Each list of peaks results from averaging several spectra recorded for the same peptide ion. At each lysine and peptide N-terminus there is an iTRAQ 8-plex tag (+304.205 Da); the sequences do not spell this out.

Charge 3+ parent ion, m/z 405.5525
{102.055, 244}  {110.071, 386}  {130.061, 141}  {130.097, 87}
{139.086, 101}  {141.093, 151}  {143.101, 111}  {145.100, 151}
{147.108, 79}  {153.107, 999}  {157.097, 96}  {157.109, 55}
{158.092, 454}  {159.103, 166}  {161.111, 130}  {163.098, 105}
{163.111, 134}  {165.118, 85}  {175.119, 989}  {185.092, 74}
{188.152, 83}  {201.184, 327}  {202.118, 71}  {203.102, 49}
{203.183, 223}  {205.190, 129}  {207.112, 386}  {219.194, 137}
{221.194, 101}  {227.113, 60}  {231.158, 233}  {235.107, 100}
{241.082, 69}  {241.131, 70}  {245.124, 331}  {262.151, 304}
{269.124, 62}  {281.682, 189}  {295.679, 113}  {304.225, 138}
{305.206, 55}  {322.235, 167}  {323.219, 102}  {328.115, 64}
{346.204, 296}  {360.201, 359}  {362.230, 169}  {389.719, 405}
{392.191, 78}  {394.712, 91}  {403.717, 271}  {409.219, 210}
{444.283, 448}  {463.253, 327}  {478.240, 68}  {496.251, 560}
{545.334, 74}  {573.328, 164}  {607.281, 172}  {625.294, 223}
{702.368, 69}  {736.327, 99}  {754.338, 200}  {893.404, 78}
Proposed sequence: REESFSR
Posterior probability: 99%
PTMs: only the fixed ones
Molecular formula: C44[13C]7H83N16[15N]O17
Calculated monoisotopic mass: 1213.6358 Da
Interpreted peaks:
- immonium E, 102.055
- y1-18, 157.109
- y1-17, 158.092
- y1, 175.119
- b1(2+), 231.158
- y2-17, 245.124
- y2, 262.151
- b2(2+), 295.679
- b3(2+), 360.201
- y3-17, 392.191
- b4-18(2+), 394.712
- b4(2+), 403.717
- y3, 409.219
- y4-18, 478.240
- y4, 496.251
- b2-17, 573.328
- y5-18, 607.281
- y5, 625.294
- b3-17, 702.368
- y6-18, 736.327
- y6, 754.338

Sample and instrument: The sample analysed here came from Arabidopsis thaliana. The experiment used HCD for fragmentation.